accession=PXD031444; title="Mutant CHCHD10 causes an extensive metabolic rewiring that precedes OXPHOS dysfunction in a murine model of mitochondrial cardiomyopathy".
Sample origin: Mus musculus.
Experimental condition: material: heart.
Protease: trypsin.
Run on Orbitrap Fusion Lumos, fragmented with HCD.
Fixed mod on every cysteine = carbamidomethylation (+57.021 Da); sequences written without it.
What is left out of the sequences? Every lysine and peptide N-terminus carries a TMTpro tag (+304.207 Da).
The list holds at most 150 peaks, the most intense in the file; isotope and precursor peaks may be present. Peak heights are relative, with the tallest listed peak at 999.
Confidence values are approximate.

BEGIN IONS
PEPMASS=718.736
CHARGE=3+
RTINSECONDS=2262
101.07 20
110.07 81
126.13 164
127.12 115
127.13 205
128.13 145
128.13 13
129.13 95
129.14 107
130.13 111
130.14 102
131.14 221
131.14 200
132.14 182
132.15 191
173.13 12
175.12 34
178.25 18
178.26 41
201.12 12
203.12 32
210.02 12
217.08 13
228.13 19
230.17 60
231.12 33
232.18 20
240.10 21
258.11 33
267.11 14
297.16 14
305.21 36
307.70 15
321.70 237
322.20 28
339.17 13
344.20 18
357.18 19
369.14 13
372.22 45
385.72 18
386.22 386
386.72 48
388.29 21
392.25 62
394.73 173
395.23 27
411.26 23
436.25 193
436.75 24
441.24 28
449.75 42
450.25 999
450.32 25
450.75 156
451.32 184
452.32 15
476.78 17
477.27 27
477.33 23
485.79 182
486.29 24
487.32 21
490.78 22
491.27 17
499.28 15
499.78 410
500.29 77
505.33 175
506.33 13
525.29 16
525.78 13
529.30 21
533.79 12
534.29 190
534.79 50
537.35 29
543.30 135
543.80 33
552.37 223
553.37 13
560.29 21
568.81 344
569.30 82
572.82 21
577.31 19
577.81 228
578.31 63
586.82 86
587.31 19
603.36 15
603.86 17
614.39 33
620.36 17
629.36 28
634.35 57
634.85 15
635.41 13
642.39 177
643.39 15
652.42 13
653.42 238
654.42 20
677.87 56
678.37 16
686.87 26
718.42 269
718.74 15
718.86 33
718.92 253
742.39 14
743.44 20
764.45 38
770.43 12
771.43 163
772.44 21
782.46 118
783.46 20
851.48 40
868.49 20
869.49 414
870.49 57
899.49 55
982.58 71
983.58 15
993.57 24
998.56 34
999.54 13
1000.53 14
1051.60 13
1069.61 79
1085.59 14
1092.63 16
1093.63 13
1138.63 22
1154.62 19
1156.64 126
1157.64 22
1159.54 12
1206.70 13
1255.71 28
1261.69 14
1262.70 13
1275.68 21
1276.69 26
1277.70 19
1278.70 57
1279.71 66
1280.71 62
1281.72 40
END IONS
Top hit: SIHEQVSSISETTK
Confidence in the match: 99%
Mods: only the fixed ones | Chemical formula: C80[13C]14H158N20[15N]4O32 | Calculated mass: 2153.1825 Da | Matched intensity: 74% | Bond coverage: 13 of 13 | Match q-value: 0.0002 | Protein: Titin (Ttn, A2ASS6) | Organism: Mus musculus | Residues whose order the peaks leave open: none
Ions assigned: 451.32 -> y(1), 552.37 -> y(2), 653.42 -> y(3), 782.46 -> y(4), 869.49 -> y(5), 982.58 -> y(6), 1069.61 -> y(7), 1156.64 -> y(8), 1255.71 -> y(9), 392.25 -> b(1), 505.33 -> b(2), 642.39 -> b(3), 321.70 -> b(3)^2, 771.43 -> b(4), 386.22 -> b(4)^2, 899.49 -> b(5), 450.25 -> b(5)^2, 998.56 -> b(6), 499.78 -> b(6)^2, 1085.59 -> b(7), 543.30 -> b(7)^2, 586.82 -> b(8)^2, 686.87 -> b(10)^2, 635.41 -> y(3)-H2O, 764.45 -> y(4)-H2O, 851.48 -> y(5)-H2O, 1051.60 -> y(7)-H2O, 1138.63 -> y(8)-H2O, 487.32 -> b(2)-H2O, 441.24 -> b(5)-H2O^2, 490.78 -> b(6)-H2O^2, 491.27 -> b(6)-NH3^2, 534.29 -> b(7)-H2O^2, 1154.62 -> b(8)-H2O, 577.81 -> b(8)-H2O^2, 634.35 -> b(9)-H2O^2, 677.87 -> b(10)-H2O^2, 742.39 -> b(11)-H2O^2, 477.33 -> a(2), 614.39 -> a(3), 743.44 -> a(4), 173.13 -> int SI-CO, 201.12 -> int SI, 217.08 -> int SE, 228.13 -> int QV, 240.10 -> int EQ-H2O, 258.11 -> int EQ, 267.11 -> int HE, 339.17 -> int EQV-H2O, 357.18 -> int EQV, 101.07 -> Imm-Q, 110.07 -> Imm-H, 305.21 -> intact tag, 126.13 -> reporter, 127.12 -> reporter, 127.13 -> reporter, 128.13 -> reporter, 128.13 -> reporter, 129.13 -> reporter, 129.14 -> reporter, 130.13 -> reporter, 130.14 -> reporter, 131.14 -> reporter, 131.14 -> reporter, 132.14 -> reporter, 132.15 -> reporter, 322.20 -> b(3)^2 isotope, 386.72 -> b(4)^2 isotope, 450.75 -> b(5)^2 isotope, 452.32 -> y(1) isotope, 500.29 -> b(6)^2 isotope, 506.33 -> b(2) isotope, 534.79 -> b(7)-H2O^2 isotope, 543.80 -> b(7)^2 isotope, 553.37 -> y(2) isotope, 578.31 -> b(8)-H2O^2 isotope, 587.31 -> b(8)^2 isotope, 634.85 -> b(9)-H2O^2 isotope, 643.39 -> b(3) isotope, 654.42 -> y(3) isotope, 678.37 -> b(10)-H2O^2 isotope, 772.44 -> b(4) isotope, 783.46 -> y(4) isotope, 870.49 -> y(5) isotope, 983.58 -> y(6) isotope, 1157.64 -> y(8) isotope